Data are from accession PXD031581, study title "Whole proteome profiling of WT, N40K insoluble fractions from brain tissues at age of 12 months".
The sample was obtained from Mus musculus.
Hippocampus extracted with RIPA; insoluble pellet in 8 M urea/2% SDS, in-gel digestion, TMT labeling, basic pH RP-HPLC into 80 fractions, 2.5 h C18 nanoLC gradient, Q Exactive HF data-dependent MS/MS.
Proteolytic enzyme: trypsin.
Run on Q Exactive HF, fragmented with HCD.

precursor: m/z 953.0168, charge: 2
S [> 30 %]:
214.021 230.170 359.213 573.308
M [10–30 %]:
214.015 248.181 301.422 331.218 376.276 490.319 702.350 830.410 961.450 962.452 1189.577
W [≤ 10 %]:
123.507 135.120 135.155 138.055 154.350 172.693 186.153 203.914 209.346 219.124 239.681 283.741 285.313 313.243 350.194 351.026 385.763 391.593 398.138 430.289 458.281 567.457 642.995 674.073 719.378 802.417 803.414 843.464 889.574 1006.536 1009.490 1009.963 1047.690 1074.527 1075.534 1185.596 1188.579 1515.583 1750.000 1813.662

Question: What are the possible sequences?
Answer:
1) [TMT6plex]-EVDEQMLNVQNK[TMT6plex] - 0.99

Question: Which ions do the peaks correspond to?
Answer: 230.17 tag ion; 331.22 a1; 359.21 b1; 376.28 y1; 430.29 a2; 458.28 b2; 490.32 y2; 573.31 b3; 702.35 b4; 802.42 a5; 830.41 b5; 961.45 b6; 962.45 b6 M+1; 1074.53 b7; 1188.58 b8